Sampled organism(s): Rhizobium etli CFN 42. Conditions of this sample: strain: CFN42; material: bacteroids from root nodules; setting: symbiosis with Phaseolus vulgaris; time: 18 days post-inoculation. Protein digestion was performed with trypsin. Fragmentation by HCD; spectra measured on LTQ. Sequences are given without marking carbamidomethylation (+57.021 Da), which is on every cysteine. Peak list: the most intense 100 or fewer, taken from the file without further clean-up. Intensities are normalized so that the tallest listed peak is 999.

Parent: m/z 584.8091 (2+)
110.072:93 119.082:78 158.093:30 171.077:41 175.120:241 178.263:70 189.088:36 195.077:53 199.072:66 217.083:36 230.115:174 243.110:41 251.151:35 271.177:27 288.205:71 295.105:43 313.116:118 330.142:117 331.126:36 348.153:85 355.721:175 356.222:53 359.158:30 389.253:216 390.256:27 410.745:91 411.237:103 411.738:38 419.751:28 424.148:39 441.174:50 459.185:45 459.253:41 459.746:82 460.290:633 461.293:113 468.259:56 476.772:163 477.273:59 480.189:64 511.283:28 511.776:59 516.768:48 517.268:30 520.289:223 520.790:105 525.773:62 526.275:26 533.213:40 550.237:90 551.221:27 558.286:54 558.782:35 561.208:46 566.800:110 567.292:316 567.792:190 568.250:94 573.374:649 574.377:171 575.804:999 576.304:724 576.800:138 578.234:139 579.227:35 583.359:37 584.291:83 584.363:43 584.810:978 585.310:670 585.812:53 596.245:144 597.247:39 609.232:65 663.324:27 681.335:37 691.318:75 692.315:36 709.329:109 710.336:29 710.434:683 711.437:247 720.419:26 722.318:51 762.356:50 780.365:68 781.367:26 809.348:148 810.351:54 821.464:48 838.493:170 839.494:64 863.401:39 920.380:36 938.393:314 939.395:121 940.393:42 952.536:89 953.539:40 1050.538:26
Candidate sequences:
- ESNQHLATLR | confident, 99%
Chemical formula: C48H81N17O17 | Calculated mass: 1167.5996 Da | Matched intensity: 75% | Cleavages seen: 9 of 9 | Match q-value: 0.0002 | Source protein: Glutamate--cysteine ligase (gsh, Q2KC22) | Protein's organism: Rhizobium etli | Precursor neutral mass: 1167.604 Da
Peak identities: 175.120 is y1 | 288.205 is y2 | 389.253 is y3 | 460.290 is y4 | 573.374 is y5 | 710.434 is y6 | 355.721 is y6 2+ | 838.493 is y7 | 419.751 is y7 2+ | 952.536 is y8 | 476.772 is y8 2+ | 520.289 is y9 2+ | 217.083 is b2 | 331.126 is b3 | 459.185 is b4 | 596.245 is b5 | 709.329 is b6 | 780.365 is b7 | 158.093 is y1-NH3 | 271.177 is y2-NH3 | 821.464 is y7-NH3 | 410.745 is y7-H2O 2+ | 411.237 is y7-NH3 2+ | 468.259 is y8-NH3 2+ | 511.283 is y9-H2O 2+ | 511.776 is y9-NH3 2+ | 199.072 is b2-H2O | 313.116 is b3-H2O | 441.174 is b4-H2O | 578.234 is b5-H2O | 691.318 is b6-H2O | 762.356 is b7-H2O | 863.401 is b8-H2O | 189.088 is a2 | 568.250 is a5 | 681.335 is a6 | 575.804 is p-H2O 2+ | 584.810 is p 2+ | 243.110 is NQ internal | 251.151 is HL internal | 330.142 is SNQ internal | 110.072 is H immonium | 356.222 is y6 2+ iso1 | 390.256 is y3 iso1 | 411.738 is y7-NH3 2+ iso1 | 461.293 is y4 iso1 | 477.273 is y8 2+ iso1 | 520.790 is y9 2+ iso1 | 574.377 is y5 iso1 | 576.304 is p-H2O 2+ iso1 | 585.310 is p 2+ iso1 | 585.812 is p 2+ iso2 | 597.247 is b5 iso1 | 710.336 is b6 iso1 | 711.437 is y6 iso1 | 781.367 is b7 iso1 | 839.494 is y7 iso1 | 953.539 is y8 iso1